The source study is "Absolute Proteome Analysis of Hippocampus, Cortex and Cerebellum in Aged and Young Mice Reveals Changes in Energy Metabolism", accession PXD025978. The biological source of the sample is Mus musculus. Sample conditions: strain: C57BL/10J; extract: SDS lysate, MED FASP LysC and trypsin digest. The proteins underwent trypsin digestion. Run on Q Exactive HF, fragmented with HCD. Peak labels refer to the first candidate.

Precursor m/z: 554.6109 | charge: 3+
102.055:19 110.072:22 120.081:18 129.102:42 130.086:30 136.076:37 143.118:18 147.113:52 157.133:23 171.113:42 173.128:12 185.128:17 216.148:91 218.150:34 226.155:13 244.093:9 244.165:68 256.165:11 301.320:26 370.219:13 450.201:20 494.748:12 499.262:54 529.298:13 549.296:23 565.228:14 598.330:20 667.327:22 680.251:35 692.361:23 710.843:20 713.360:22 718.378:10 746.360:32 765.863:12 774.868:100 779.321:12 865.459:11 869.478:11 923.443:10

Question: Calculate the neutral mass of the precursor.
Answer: With 1.00728 as the proton mass, (m/z − 1.00728) × 3 = 1660.811 Da.

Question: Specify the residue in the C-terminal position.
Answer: K (lysine).

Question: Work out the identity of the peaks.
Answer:
147.11	y1 +K
218.15	y2 +A
450.20	y4 +CE
565.23	y5 +D
680.25	y6 +N[+0.9840]
779.32	y7 +V
667.33	y12²⁺
710.84	y13²⁺ +S
746.36	y14²⁺ +A
774.87	y15²⁺ +G
171.11	b2 +LG
549.30	b11²⁺
129.10	y1-H2O
130.09	y1-NH3
765.86	y15-H2O²⁺
143.12	a2
102.06	Imm-E

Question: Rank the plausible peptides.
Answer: LGASPRTVTVN[+0.9840]DCEAK
P(correct): 0.99

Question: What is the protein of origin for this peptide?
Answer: Sodium- and chloride-dependent GABA transporter 3 (Slc6a11, P31650), residues 595 to 610.

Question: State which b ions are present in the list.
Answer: b2 and b11.

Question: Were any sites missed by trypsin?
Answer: 1 missed, following R6.